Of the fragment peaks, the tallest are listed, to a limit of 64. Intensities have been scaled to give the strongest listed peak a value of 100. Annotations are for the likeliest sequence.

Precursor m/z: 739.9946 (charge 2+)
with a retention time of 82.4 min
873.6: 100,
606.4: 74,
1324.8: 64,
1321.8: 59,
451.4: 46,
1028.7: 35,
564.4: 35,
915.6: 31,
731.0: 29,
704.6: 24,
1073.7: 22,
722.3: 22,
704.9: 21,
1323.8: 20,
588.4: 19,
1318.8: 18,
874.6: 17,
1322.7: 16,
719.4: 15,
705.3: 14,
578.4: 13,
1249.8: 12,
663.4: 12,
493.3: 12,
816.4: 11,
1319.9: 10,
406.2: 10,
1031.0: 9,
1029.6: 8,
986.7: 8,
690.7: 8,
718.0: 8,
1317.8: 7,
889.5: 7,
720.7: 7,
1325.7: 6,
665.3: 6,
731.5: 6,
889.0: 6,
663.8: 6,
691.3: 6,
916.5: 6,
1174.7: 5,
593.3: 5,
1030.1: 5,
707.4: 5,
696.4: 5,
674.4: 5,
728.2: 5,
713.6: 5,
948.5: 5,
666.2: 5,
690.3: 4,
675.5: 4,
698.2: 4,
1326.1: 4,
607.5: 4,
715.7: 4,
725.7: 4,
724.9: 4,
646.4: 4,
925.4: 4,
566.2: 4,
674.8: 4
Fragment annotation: y1 +K(+304.21) (451.4), y2 +L (564.4), y3 +V (663.4), y5 +PL (873.6), y6 +L (986.7), y7 +S (1073.7), b1 +(+304.21)-T (406.2), b2 +S (493.3), b3 +L (606.4), b5 +PL (816.4), b6 +V (915.6), b7 +L (1028.7), y3-NH3 (646.4), b3-H2O (588.4), a3 (578.4), prec-H2O++ (731.0), b3 M+1 (607.5), y5 M+1 (874.6), b6 M+1 (916.5), b7 M+1 (1029.6)
Possible identities:
1. (+304.21)-TSLPLVLK(+304.21): near certain
Chemical formula: C57[13C]14H125N11[15N]4O17; Calculated monoisotopic mass: 1477.9729 Da; Backbone bonds with an ion: 6 of 7; Organism: Streptomyces formicae

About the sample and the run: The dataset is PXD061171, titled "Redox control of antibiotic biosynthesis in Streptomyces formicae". The sample was obtained from Streptomyces formicae. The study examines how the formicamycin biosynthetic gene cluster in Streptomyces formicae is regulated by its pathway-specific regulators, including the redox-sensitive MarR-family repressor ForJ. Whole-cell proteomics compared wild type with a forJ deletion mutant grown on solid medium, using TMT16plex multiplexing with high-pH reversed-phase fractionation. Sample conditions: material: whole-cell biomass; medium: SFM agar; time: 5 days growth. The protease used was trypsin. Mass spectrometer: Orbitrap Eclipse. Fragmentation method: CID. Fragment masses are of low resolution, good to about 0.5 m/z.